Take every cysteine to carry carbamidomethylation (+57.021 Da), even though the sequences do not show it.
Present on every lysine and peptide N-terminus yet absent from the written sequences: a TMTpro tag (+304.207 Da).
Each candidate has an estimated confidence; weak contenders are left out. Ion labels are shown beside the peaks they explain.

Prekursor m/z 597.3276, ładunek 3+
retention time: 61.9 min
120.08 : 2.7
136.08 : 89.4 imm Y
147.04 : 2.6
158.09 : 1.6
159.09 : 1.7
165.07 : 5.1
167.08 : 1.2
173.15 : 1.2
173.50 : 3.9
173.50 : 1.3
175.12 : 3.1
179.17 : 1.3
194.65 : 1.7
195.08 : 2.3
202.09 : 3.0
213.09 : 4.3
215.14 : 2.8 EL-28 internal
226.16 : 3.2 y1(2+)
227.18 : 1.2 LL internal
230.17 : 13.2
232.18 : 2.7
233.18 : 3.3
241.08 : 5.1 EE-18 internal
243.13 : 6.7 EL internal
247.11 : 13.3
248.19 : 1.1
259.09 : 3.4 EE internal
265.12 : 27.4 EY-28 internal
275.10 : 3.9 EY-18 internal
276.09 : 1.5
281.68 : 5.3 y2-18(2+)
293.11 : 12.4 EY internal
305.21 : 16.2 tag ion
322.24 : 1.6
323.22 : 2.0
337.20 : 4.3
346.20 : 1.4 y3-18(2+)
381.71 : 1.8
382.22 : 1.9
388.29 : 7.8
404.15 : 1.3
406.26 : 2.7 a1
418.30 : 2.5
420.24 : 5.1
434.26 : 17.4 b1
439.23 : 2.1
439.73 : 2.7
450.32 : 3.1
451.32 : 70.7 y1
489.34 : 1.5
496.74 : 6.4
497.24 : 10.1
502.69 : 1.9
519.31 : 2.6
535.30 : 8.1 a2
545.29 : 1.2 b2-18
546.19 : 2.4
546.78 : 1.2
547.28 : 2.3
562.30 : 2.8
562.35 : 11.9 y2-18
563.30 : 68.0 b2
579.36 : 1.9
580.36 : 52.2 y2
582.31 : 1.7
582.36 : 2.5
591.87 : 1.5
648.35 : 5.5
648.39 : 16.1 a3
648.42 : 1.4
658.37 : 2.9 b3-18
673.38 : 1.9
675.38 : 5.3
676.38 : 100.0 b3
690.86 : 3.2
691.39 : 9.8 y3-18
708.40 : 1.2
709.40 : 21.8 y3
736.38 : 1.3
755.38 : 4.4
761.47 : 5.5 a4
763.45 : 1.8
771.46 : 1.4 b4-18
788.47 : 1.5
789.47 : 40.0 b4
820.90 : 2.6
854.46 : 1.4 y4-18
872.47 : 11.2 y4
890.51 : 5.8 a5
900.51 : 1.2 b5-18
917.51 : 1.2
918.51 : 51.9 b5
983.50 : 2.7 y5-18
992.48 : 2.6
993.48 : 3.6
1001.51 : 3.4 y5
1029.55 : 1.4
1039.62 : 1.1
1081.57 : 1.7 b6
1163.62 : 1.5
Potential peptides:
1. EELLEYEEK: 99%
Modified residues: only the fixed ones | Precursor mass error: -1.8 ppm | Protein match: Ubiquitin carboxyl-terminal hydrolase (Usp5, A6ILL7) | Species: Rattus norvegicus | Neutral mass: 1788.961 Da | Stretches of unproven order: none

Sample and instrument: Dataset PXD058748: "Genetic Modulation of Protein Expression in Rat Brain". Sample organism: Rattus norvegicus. The sample: material: whole brain. Proteins were digested with trypsin. MS2 spectra: HCD, acquired on Orbitrap Fusion.